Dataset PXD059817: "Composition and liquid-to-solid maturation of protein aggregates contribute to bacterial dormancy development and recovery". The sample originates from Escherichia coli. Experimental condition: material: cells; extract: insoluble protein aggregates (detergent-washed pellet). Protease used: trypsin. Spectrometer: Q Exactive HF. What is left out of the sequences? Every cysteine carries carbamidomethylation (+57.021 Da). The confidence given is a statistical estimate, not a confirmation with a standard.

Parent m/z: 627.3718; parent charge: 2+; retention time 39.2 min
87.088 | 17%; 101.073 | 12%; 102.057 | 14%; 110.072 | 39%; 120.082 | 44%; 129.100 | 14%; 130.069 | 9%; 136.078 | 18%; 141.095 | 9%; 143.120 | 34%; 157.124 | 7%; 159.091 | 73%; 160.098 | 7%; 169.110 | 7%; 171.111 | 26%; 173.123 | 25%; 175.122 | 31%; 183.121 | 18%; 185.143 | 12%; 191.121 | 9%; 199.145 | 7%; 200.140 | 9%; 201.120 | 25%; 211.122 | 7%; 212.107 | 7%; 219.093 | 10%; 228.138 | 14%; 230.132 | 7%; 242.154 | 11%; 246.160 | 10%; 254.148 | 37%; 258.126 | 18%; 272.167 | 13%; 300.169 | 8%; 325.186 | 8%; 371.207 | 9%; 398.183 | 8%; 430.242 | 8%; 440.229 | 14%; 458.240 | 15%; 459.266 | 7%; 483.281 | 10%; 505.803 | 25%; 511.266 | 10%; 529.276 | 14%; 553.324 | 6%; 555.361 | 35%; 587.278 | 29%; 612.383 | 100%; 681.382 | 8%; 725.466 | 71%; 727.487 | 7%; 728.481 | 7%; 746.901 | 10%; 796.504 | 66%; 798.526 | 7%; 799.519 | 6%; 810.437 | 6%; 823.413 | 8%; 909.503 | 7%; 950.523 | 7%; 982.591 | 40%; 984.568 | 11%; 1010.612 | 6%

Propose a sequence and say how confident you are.
ASIWALGPLVAR [near certain]

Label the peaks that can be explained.
159.091: W immonium; 171.111: LG internal; 175.122: y1+; 254.148: b3-H2O+; 258.126: WA internal; 300.169: IW internal; 371.207: IWA internal; 430.242: a4+; 440.229: b4-H2O+; 458.240: b4+; 483.281: y9-NH3++; 511.266: b5-H2O+; 529.276: b5+; 555.361: y5+; 612.383: y6+; 725.466: y7+; 796.504: y8+; 982.591: y9+

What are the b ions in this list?
b4 and b5.

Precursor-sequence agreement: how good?
Theoretical m/z = 627.3719, thus error = -0.1 ppm.